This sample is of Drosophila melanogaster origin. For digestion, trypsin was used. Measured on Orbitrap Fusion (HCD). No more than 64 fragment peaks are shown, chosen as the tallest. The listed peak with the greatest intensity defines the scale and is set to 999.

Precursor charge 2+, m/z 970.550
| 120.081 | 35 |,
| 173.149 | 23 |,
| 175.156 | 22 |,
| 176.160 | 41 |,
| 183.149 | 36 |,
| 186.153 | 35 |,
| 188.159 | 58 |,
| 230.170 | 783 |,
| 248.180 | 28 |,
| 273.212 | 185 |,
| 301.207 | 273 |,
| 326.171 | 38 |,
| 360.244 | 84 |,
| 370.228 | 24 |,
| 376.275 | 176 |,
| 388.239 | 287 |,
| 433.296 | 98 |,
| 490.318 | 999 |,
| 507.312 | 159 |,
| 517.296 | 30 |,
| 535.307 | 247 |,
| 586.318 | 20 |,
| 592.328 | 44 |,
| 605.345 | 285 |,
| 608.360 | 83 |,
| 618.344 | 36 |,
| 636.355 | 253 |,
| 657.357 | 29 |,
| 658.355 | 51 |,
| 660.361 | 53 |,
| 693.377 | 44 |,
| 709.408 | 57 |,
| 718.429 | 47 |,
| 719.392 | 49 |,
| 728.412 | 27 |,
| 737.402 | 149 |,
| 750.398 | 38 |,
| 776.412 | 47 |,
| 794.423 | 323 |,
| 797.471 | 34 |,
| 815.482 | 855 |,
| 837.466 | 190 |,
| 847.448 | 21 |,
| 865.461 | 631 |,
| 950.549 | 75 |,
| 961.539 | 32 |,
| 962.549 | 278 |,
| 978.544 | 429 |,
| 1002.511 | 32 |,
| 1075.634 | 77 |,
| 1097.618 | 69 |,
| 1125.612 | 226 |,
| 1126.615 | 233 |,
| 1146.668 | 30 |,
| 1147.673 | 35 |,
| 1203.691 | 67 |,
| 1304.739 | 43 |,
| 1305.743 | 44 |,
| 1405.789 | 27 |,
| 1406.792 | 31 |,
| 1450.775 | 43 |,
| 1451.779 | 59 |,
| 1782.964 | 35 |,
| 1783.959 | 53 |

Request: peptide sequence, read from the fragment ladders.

Precursor (2+) at m/z 970.550: neutral mass 1939.085 Da.

Stepping through the y ions from the C-terminus, beginning from water plus a proton (19.018):
y1 376.275: +357.257 = K(+229.16)
y2 433.296: +57.021 = G
y3 490.318: +57.022 = G
y4 605.345: +115.027 = D
y5 718.429: +113.084 = L/I
y6 815.482: +97.053 = P
y7 962.549: +147.067 = F
y8 1075.634: +113.085 = L/I
y9 1146.668: +71.034 = A
y10 1203.691: +57.023 = G
y11 1304.739: +101.048 = T
y12 1405.789: +101.050 = T
Last y ion to whole peptide (MH+): 534.30 = a gap of unknown composition

b ions, from the N-terminus, starting at a proton (1.007):
b1 301.207: +300.200 = A with the terminal +229.16
b2 388.239: +87.032 = S
b3 535.307: +147.068 = F
b4 636.355: +101.048 = T
b5 737.402: +101.047 = T
b6 794.423: +57.021 = G
b7 865.461: +71.038 = A
b8 978.544: +113.083 = L/I
b9 1125.612: +147.068 = F
b(n) 1450.775: +325.163 = a gap of unknown composition
Delta (MH+ - H2O - last b): 471.31 = a gap that fits K(+229.16) + N (order open)

Matched to [+229.1629]-ASFTTGALFPIDGGK[+229.1629], 1939.082 Da calc. Note that the steps do not separate L from I.

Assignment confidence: 99%
Peak labels: y1 = 376.28 | y2 = 433.30 | y3 = 490.32 | y4 = 605.35 | y5 = 718.43 | y6 = 815.48 | y7 = 962.55 | y8 = 1075.63 | y9 = 1146.67 | y10 = 1203.69 | y11 = 1304.74 | y12 = 1405.79 | b1 = 301.21 | b2 = 388.24 | b3 = 535.31 | b4 = 636.36 | b5 = 737.40 | b6 = 794.42 | b7 = 865.46 | b8 = 978.54 | b9 = 1125.61 | b12 = 1450.78 | y6-18 = 797.47 | b2-18 = 370.23 | b3-18 = 517.30 | b4-18 = 618.34 | b5-18 = 719.39 | b6-18 = 776.41 | b7-18 = 847.45 | a1 = 273.21 | a2 = 360.24 | a3 = 507.31 | a4 = 608.36 | a5 = 709.41 | a7 = 837.47 | a8 = 950.55 | a9 = 1097.62 | p-18^2 = 961.54 | internal PID = 326.17 | imm(F) = 120.08 | intact tag = 230.17 | b9 isotope = 1126.62 | y9 isotope = 1147.67 | y11 isotope = 1305.74 | y12 isotope = 1406.79 | b12 isotope = 1451.78